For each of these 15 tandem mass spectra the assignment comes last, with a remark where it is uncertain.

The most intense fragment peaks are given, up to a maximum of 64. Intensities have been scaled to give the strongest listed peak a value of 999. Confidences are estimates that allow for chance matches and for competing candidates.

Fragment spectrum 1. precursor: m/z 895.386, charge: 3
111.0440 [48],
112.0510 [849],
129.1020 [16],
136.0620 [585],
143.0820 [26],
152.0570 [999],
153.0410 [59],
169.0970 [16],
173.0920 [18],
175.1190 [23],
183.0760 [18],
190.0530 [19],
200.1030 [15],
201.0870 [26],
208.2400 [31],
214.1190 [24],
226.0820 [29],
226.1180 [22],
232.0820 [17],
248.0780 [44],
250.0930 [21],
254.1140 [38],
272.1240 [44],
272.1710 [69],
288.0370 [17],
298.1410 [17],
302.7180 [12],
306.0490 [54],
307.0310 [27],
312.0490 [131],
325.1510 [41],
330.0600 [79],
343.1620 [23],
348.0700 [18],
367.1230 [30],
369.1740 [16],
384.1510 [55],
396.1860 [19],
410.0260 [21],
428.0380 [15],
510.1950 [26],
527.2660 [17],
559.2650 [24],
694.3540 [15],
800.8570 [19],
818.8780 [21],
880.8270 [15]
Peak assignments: none made
Best hit: no confident match

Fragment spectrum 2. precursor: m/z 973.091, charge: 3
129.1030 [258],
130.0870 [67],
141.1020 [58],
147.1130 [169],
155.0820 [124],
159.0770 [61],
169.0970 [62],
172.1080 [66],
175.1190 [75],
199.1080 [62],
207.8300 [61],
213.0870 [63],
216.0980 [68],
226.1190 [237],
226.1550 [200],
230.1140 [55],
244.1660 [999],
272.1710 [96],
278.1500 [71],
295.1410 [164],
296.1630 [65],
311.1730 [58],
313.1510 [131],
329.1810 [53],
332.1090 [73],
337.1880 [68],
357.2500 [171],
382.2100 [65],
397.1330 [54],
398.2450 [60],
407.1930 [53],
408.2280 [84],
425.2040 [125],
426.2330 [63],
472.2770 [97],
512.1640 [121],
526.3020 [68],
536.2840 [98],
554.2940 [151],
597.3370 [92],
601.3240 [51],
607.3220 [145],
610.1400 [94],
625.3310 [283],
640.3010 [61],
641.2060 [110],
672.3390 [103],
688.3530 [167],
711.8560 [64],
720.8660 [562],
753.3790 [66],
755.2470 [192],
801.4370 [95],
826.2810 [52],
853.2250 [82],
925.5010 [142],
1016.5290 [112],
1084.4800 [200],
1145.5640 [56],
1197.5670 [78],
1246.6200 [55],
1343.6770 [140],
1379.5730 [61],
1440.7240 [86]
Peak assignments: none made
Best hit: unidentified

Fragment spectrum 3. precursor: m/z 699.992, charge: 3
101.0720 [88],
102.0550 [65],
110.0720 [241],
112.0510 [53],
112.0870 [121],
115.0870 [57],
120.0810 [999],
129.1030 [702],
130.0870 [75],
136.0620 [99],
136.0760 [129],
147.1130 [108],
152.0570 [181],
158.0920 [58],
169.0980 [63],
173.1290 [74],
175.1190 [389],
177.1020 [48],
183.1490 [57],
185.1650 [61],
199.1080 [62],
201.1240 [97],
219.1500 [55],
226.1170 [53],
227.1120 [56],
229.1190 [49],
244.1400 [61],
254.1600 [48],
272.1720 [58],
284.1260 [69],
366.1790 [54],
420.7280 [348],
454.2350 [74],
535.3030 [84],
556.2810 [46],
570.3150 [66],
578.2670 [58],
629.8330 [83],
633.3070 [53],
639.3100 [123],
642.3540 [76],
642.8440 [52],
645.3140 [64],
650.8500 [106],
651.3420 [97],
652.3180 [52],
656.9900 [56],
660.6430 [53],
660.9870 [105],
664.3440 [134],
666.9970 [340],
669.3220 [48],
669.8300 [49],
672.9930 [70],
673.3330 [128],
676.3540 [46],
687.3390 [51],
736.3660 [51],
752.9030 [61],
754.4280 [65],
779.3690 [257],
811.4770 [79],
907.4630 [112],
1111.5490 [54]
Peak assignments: none made
Best hit: no reliable match

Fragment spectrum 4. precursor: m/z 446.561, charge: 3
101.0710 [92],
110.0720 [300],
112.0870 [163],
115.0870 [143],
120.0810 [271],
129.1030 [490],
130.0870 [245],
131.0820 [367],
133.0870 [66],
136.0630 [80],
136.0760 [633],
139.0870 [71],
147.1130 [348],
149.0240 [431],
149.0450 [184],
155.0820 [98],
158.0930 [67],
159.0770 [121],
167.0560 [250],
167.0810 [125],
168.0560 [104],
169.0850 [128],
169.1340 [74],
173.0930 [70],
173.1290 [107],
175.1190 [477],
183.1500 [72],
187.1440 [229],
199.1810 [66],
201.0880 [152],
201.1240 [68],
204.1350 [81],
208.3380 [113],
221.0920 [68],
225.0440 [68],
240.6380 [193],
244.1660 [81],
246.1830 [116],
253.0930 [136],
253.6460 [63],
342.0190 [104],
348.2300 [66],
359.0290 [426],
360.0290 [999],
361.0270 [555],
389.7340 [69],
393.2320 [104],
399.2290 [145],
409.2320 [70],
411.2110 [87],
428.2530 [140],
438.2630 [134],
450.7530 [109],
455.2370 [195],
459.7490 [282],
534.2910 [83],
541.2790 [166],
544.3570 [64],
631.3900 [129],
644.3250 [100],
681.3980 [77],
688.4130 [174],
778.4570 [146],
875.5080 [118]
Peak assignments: none made
Best hit: not identified

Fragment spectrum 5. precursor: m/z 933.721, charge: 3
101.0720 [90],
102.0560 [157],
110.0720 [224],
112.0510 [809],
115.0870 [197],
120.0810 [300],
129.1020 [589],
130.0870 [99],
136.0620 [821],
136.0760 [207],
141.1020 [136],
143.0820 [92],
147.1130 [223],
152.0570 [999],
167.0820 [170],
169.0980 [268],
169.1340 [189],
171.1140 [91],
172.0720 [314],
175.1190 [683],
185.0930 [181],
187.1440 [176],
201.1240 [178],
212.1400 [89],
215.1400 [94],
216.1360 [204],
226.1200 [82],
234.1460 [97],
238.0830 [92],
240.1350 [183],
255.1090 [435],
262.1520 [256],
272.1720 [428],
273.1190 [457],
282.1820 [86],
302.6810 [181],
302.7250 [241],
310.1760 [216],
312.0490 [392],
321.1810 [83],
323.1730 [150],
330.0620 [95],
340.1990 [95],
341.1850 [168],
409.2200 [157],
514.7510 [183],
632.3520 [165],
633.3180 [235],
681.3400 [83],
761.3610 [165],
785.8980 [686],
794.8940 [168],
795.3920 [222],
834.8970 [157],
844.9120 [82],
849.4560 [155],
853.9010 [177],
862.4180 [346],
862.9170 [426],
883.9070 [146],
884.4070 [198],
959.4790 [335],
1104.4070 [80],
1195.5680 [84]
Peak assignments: none made
Best hit: no reliable match

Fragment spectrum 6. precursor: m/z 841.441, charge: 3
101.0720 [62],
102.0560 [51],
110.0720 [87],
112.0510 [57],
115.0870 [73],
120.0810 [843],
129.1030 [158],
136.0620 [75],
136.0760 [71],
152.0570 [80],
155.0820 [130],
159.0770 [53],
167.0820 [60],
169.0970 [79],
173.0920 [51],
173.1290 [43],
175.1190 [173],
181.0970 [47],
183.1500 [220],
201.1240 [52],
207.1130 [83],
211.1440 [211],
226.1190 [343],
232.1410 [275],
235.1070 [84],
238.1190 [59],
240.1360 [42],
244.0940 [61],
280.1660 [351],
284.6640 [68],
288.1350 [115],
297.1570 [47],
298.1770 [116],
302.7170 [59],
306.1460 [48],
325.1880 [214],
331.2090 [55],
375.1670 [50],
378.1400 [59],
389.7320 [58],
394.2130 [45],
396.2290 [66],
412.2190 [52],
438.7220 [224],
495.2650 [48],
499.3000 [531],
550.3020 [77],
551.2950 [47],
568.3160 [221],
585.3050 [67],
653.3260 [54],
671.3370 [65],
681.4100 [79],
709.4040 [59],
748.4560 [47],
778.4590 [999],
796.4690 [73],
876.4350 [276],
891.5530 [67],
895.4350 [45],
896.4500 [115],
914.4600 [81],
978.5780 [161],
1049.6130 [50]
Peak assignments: 175.12: y1 +R, 232.14: y2 +G, 876.44: y8, 438.72: y8++, 495.27: y9++ +I, 895.44: b9, 226.12: int GAP, 240.14: int APA, 288.14: int FTG-H2O, 297.16: int GAPA, 306.15: int FTG, 568.32: int PARGVS, 102.06: E immonium, 120.08: F immonium
Best hit: RGTSTSFTGAPARGVSIDTVSELGR
Certainty: 0.30
Alternative assignments: PQVQPSTSAPTRPSSYVDRRHR 0.25

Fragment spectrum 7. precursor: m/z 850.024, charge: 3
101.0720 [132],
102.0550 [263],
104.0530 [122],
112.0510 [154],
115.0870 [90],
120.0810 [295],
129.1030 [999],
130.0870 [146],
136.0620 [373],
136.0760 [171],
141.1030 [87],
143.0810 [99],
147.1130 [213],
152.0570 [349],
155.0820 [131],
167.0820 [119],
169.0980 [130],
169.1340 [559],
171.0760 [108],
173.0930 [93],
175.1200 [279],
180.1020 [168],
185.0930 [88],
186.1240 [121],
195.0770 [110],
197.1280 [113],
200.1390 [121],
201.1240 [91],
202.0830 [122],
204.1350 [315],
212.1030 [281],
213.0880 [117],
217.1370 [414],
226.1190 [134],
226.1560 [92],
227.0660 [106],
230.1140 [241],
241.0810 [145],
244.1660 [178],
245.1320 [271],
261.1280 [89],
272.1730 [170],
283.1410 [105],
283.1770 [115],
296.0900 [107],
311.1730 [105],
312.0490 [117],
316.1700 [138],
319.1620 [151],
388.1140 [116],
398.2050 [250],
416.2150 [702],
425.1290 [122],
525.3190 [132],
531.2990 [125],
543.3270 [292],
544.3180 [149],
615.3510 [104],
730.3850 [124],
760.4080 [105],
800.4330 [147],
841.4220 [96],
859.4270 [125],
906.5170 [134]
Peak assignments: none made
Best hit: no confident match

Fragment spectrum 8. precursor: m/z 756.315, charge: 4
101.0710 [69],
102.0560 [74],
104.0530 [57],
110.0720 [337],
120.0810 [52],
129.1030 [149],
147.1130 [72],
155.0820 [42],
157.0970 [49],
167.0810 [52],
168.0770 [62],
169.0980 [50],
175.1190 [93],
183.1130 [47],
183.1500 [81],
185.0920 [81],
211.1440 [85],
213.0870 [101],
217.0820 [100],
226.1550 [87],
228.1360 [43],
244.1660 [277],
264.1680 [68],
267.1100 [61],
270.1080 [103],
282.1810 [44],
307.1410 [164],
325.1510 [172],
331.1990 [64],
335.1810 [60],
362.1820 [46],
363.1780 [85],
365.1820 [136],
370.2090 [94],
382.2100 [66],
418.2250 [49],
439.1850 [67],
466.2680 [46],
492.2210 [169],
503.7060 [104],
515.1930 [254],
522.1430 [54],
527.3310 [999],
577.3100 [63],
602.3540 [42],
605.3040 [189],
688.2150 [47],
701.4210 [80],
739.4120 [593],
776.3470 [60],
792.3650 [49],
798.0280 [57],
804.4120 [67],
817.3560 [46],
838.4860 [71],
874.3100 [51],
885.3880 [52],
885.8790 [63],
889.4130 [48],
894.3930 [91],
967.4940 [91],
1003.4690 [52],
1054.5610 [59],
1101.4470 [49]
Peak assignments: 147.11: y1 +K, 244.17: y2 +P, 331.20: y3 +S, 602.35: y6 +AIS, 804.41: y8 +SD, 129.10: y1-H2O, 226.16: y2-H2O, 157.10: y3-H2O++, 817.36: y15-H3PO4++, 894.39: y17-H3PO4++, 168.08: b2-H2O, 270.11: b3-NH3, 515.19: b5-H2O, 439.19: b9-H2O++, 503.71: b10-H2O++, 101.07: a1, 363.18: int PGAH, 492.22: int PGAHE, 605.30: int PGAHEL, 102.06: E immonium, 104.05: M immonium, 110.07: H immonium
Best hit: QGTMDPGAHELPGS(ph)DTEDHYSDAISSPK
Certainty: 0.55
Alternative assignments: QGTMDPGAHELPGSDT(ph)EDHYSDAISSPK 0.25; QGT(ph)MDPGAHELPGSDTEDHYSDAISSPK 0.05
Source protein: Uncharacterized protein (NCU02809, Q7SEK5)
Species: Neurospora crassa

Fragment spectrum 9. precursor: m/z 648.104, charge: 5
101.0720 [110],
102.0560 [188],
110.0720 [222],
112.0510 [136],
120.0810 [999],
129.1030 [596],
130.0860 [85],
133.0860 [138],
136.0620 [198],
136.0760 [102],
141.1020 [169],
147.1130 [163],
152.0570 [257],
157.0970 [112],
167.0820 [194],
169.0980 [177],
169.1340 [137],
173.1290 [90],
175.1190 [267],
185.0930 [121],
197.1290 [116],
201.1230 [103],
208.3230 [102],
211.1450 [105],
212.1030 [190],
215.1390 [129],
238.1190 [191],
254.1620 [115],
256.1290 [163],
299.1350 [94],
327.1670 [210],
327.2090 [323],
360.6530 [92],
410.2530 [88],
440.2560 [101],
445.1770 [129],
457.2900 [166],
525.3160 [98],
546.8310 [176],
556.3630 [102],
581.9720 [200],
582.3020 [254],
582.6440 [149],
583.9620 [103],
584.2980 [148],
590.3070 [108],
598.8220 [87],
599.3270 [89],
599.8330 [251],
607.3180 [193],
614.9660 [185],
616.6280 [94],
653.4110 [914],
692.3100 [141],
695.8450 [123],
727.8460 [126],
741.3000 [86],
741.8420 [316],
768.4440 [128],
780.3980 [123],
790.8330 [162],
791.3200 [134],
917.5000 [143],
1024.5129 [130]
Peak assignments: 147.11: y1 +K, 457.29: y4 +GRP, 556.36: y5 +V, 653.41: y6 +P, 327.21: y6++, 546.83: y11++, 129.10: y1-H2O, 130.09: y1-NH3, 741.30: b13-H3PO4++, 790.83: b14-H3PO4++, 102.06: E immonium
Best hit: NS(ph)M(ox)RPATESREGS(ph)VPNSPAPSAALPVGRPK
Certainty: 0.15
Alternative assignments: NS(ph)M(ox)RPATES(ph)REGSVPNSPAPSAALPVGRPK 0.15; NS(ph)M(ox)RPAT(ph)ESREGSVPNSPAPSAALPVGRPK 0.10; NSM(ox)RPAT(ph)ESREGS(ph)VPNSPAPSAALPVGRPK 0.05

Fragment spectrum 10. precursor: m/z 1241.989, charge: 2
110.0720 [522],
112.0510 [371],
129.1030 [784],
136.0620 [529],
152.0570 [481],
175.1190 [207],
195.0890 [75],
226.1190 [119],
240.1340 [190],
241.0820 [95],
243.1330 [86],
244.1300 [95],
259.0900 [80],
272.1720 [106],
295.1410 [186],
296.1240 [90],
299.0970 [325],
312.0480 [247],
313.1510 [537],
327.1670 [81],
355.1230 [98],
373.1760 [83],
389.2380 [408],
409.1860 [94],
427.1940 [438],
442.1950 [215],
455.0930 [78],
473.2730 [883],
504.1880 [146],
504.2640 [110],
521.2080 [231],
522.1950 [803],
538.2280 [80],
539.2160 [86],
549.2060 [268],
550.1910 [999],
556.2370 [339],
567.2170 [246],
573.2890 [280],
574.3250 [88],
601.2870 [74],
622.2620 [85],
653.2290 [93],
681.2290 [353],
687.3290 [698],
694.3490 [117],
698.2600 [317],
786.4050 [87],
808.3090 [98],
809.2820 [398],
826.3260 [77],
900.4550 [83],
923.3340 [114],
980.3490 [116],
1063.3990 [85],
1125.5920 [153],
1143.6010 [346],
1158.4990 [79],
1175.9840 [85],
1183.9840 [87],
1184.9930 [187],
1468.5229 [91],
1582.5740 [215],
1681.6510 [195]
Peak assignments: 389.24: y3 +KEL, 504.26: y4 +D, 567.22: b5, 698.26: b6 +M, 826.33: b7 +Q, 243.13: y2-H2O, 573.29: y5-H3PO4, 687.33: y6-H3PO4, 786.41: y7-H3PO4, 900.46: y8-H3PO4, 241.08: b2-NH3, 355.12: b3-H2O, 549.21: b5-H2O, 550.19: b5-NH3, 681.23: b6-NH3, 808.31: b7-H2O, 809.28: b7-NH3, 923.33: b8-NH3, 980.35: b9-NH3, 1468.52: b13-NH3, 1582.57: b14-NH3, 1681.65: b15-NH3, 110.07: H immonium
Best hit: QEDGHMQNGTEEENVNS(ph)DKEL
Certainty: 0.90
Explained intensity: 39%
Backbone bonds with an ion: 5 of 20
Source protein: Uncharacterized protein (NCU08922, Q1K668)
Species: Neurospora crassa

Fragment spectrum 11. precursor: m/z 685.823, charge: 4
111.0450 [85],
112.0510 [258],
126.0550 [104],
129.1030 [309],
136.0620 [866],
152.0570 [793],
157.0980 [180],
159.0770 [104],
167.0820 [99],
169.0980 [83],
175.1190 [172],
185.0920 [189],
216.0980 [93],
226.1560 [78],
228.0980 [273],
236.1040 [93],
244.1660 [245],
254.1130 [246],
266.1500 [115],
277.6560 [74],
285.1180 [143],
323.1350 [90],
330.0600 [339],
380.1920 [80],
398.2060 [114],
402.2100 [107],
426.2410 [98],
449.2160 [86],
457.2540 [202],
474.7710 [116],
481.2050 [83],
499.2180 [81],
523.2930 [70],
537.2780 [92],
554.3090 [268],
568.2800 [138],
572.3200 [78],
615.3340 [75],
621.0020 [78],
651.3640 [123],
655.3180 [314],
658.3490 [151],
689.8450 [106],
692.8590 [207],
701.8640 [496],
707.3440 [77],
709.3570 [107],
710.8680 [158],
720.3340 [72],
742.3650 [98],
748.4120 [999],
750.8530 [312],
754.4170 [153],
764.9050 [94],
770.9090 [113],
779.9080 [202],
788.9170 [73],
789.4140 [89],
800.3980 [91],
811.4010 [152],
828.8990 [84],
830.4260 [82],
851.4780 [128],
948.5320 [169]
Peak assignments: 175.12: y1 +R, 457.25: y5, 554.31: y6 +P, 277.66: y6++, 651.36: y7 +P, 748.41: y8 +P, 707.34: y14++, 750.85: y15++ +S, 800.40: y16++ +V, 828.90: y17++ +G, 159.08: b2 +AS, 537.28: y6-NH3, 655.32: y13-NH3++, 658.35: y14-H3PO4++, 701.86: y15-H3PO4++, 779.91: y17-H3PO4++, 830.43: y18-H3PO4++, 228.10: b3-H2O, 499.22: b6-H2O, 266.15: int PPA, 380.19: int PPAGG, 402.21: int SSAR
Best hit: ASSPSSPPAGGSTGVSSARPSS(ph)PPPPGGAR
Certainty: 0.60
Alternative assignments: ASSPSSPPAGGSTGVSSARPS(ph)SPPPPGGAR 0.15; ASSPSSPPAGGSTGVSS(ph)ARPSSPPPPGGAR 0.10
Source protein: Uncharacterized protein (NCU08379, Q7SGN7)
Species: Neurospora crassa

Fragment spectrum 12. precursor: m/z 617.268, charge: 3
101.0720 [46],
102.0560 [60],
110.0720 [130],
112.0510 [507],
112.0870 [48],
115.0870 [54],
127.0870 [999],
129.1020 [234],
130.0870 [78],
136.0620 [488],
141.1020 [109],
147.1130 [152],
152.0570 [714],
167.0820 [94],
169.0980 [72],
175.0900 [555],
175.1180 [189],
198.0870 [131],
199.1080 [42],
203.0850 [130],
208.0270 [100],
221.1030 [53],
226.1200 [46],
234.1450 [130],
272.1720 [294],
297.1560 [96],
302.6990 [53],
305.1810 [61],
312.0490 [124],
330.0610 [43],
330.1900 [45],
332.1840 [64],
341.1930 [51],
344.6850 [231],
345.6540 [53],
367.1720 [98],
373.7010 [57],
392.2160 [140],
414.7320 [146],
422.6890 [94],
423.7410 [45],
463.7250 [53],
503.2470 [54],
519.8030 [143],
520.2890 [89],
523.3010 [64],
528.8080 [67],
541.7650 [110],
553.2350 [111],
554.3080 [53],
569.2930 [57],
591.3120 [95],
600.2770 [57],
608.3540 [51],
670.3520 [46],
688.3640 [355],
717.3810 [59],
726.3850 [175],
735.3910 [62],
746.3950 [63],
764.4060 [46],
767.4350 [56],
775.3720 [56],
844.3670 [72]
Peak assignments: 147.11: y1 +K, 234.15: y2 +S, 305.18: y3 +A, 392.22: y4 +S, 591.31: y6 +AQ, 688.36: y7 +P, 344.69: y7++, 203.09: b2 +AM, 129.10: y1-H2O, 130.09: y1-NH3, 503.25: y5-NH3, 670.35: y7-H2O, 775.37: y15-H3PO4++, 175.09: a2, 297.16: int PAQ, 341.19: int PSR, 101.07: Q immonium, 112.09: R-NH3 immonium
Best hit: AMPSRSLS(ph)AT(ph)PAQSASK
Certainty: 0.35
Alternative assignments: AMPSRS(ph)LS(ph)ATPAQSASK 0.15; AMPS(ph)RSLS(ph)ATPAQSASK 0.15; AMPSRS(ph)LSAT(ph)PAQSASK 0.10

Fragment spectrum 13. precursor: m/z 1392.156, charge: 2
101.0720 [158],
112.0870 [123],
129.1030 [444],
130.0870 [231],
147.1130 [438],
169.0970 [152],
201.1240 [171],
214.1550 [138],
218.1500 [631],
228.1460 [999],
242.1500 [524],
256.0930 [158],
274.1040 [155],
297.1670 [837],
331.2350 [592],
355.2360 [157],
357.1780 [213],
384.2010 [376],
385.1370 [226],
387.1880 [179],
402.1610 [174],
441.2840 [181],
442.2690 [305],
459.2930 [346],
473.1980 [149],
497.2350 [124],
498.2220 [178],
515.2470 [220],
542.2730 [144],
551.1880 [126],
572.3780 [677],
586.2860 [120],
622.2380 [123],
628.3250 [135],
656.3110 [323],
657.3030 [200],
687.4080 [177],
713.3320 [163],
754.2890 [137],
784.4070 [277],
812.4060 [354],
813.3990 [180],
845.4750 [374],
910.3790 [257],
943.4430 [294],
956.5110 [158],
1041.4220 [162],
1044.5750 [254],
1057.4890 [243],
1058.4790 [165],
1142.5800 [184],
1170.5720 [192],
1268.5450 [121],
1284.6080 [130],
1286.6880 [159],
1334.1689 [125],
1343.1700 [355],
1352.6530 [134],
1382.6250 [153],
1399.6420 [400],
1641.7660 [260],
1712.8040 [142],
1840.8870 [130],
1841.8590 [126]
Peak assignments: 147.11: y1 +K, 218.15: y2 +A, 331.24: y3 +I, 459.29: y4 +Q, 572.38: y5 +L, 687.41: y6 +D, 845.48: y8 +GT, 1044.58: y10 +AQ, 1286.69: y12 +LE, 228.15: b2 +RA, 754.29: b7, 910.38: b9 +GV, 1041.42: b10 +M, 1268.55: b12 +NI, 129.10: y1-H2O, 130.09: y1-NH3, 201.12: y2-NH3, 441.28: y4-H2O, 442.27: y4-NH3, 956.51: y9-NH3, 297.17: b3-H3PO4, 384.20: b4-H3PO4, 542.27: b6-H3PO4, 622.24: b6-H2O, 656.31: b7-H3PO4, 713.33: b8-H3PO4, 812.41: b9-H3PO4, 943.44: b10-H3PO4, 1057.49: b11-H3PO4, 1170.57: b12-H3PO4, 1284.61: b13-H3PO4, 1399.64: b14-H3PO4, 1641.77: b16-H3PO4, 1712.80: b17-H3PO4, 1343.17: precursor-H3PO4++, 214.16: int LQ-CO, 242.15: int LQ, 256.09: int GTD-H2O, 274.10: int GTD, 355.24: int LQI, 357.18: int DLQ, 387.19: int GTDL, 402.16: int QGTD, 101.07: Q immonium, 112.09: R-NH3 immonium
Best hit: RAS(ph)SSANGVMNINDLEAQGTDLQIAK
Certainty: 0.80
Alternative assignments: RASS(ph)SANGVMNINDLEAQGTDLQIAK 0.15
Source protein: DUF6699 domain-containing protein (NCU05498, Q7S6U1)
Species: Neurospora crassa

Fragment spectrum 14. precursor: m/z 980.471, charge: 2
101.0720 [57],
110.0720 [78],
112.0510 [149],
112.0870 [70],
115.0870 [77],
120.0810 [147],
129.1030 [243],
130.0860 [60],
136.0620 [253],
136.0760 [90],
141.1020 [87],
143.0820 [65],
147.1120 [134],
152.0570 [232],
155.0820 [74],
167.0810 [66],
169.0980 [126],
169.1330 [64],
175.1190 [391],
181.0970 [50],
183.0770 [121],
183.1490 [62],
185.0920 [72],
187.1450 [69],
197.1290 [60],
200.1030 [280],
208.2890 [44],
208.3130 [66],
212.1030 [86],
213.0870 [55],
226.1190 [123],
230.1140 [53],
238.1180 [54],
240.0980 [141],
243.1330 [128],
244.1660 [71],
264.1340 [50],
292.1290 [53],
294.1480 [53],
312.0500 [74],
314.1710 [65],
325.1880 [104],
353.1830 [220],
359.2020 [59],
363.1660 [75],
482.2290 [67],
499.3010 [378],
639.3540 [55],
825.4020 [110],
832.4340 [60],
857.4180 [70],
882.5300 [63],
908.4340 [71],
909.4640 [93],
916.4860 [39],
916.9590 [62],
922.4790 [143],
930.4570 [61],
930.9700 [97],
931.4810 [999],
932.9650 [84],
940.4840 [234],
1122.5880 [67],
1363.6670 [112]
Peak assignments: 175.12: y1 +R, 499.30: y4 +PNL, 200.10: b2 +AQ, 363.17: b3 +Y, 639.35: y6-H3PO4, 183.08: b2-NH3, 1363.67: b14-H3PO4, 931.48: precursor-H3PO4++, 325.19: int PNL, 101.07: Q immonium, 112.09: R-NH3 immonium, 136.08: Y immonium
Best hit: AQYTASTGSSLRAS(ph)PNLR
Certainty: 0.80

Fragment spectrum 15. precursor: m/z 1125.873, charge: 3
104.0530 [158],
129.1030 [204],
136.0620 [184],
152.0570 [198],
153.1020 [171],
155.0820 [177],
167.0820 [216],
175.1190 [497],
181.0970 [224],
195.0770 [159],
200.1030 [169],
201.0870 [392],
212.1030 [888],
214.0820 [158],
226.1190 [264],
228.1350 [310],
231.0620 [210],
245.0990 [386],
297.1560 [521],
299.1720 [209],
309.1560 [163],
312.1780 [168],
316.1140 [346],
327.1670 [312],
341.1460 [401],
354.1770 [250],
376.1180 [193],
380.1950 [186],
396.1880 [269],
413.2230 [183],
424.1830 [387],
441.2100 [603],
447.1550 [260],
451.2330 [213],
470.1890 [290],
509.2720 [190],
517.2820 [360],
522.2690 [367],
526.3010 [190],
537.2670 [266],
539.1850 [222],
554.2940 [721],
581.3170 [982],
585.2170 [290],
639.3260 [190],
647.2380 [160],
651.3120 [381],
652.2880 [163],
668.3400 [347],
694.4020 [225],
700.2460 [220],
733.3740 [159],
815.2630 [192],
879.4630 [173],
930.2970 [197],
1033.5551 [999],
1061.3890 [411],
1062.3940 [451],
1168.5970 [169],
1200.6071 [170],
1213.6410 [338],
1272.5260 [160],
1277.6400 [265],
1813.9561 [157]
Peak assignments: 175.12: y1 +R, 312.18: y2 +H, 413.22: y3 +T, 581.32: y5 +PA, 694.40: y6 +L, 1033.56: y10, 517.28: y10++, 1277.64: y12 +PM(ox), 639.33: y12++, 539.19: b5, 1213.64: y12-CH4SO, 214.08: b3-H3PO4, 327.17: b4-H3PO4, 441.21: b5-H3PO4, 554.29: b6-H3PO4, 668.34: b7-H3PO4, 200.10: int GAA, 212.10: int GPG, 226.12: int PAG, 297.16: int PGAA, 299.17: int GQL, 309.16: int PNP, 380.20: int PNPA, 451.23: int PAGPGA, 104.05: M immonium
Best hit: S(ph)GSLNINPNPAGPGAAPTMIASPM(ox)PGGQLPATHR
Certainty: 0.55
Alternative assignments: SGS(ph)LNINPNPAGPGAAPTMIASPM(ox)PGGQLPATHR 0.30
Source protein: Spindle poison sensitivity protein Scp3 (NCU05007, Q7RWD0)
Species: Neurospora crassa

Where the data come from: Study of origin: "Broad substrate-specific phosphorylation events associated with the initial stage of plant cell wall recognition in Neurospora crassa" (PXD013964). The biological source of the sample is Neurospora crassa. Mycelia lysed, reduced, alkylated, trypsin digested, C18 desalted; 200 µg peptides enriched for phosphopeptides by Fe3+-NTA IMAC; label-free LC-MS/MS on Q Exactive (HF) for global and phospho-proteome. enzyme=trypsin.